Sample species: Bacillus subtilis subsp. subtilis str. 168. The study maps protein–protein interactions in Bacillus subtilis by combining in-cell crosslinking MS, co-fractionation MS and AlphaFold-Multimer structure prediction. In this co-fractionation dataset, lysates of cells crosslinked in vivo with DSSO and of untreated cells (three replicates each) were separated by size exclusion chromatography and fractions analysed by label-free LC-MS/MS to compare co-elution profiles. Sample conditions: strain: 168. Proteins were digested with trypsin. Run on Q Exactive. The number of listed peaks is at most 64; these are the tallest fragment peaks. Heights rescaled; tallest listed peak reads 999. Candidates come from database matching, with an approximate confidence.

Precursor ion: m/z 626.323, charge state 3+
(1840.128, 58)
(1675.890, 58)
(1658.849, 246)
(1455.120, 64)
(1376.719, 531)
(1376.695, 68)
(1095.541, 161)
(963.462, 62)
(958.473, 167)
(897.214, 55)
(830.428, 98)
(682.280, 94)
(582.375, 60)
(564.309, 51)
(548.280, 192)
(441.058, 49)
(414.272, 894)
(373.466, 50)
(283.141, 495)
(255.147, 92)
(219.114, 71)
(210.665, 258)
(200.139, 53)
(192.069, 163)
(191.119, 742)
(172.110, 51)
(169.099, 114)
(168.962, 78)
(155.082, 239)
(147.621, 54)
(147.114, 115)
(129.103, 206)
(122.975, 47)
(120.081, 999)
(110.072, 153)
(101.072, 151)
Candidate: AFPGQPAIHDDSNIPGLK
Conf.: highly likely, 90%
PTMs: none
Share of listed intensity explained: 78%
Bond coverage: 6 of 17
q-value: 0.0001
From protein: Probable NADH-dependent flavin oxidoreductase YqiG (yqiG, P54524)
Location: 71-88
Taxon: Bacillus subtilis
Order not fixed by the main ion series: A1-F2, P3-Q5, P6-I8, D10-I14, P15-L17
Fragment ions: [(101.072, "imm(Q)"), (110.072, "imm(H)"), (120.081, "imm(F)"), (129.103, "y1-H2O"), (147.114, "y1"), (155.082, "int PG"), (169.099, "int PA"), (191.119, "a2"), (219.114, "b2"), (283.141, "int PGQ"), (414.272, "y4"), (548.280, "y10²⁺"), (958.473, "y9"), (1095.541, "y10"), (1376.719, "y13"), (1658.849, "y16")]